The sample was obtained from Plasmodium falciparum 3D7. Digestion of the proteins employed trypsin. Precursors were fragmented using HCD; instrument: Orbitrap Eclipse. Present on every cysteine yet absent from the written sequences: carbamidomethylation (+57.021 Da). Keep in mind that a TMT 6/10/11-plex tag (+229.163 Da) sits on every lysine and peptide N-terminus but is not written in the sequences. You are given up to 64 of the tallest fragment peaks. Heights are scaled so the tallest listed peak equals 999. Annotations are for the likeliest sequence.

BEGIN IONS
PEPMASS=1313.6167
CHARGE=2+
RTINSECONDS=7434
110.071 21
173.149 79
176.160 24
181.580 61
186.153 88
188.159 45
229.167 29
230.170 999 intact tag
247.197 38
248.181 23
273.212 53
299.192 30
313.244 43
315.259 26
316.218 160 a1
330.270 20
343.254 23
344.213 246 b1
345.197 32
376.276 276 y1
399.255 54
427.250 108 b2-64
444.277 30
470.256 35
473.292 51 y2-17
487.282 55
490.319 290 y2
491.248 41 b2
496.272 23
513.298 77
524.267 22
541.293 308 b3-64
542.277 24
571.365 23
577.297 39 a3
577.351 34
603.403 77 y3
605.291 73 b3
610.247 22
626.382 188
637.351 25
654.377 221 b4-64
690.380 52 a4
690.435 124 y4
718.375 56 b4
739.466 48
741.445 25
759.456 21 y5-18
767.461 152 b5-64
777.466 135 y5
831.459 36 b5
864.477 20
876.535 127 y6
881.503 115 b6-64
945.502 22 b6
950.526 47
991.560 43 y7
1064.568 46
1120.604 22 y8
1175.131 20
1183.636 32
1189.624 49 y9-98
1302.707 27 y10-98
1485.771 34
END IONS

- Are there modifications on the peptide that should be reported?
  Yes, it bears oxidation on M2, phosphorylation on S7 and phosphorylation on S10.

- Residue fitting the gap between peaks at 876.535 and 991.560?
  gap=115.025; residue=aspartate (D); residue mass=115.027

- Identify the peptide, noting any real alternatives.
  NM(ox)NLLNS(ph)NIS(ph)EDVSSINK
Match confidence: almost certain

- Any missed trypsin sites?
  Count: 0.

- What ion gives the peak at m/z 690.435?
  m/z 690.435 corresponds to y4, i.e. the last 4 residues (SINK), charge 1+.

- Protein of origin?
  Sox C-terminal domain-containing protein (PF3D7_1138000, Q8IHY4), residues 545 to 562.

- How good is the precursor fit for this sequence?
  The deviation from the calculated m/z of 1313.6155 is +0.9 ppm.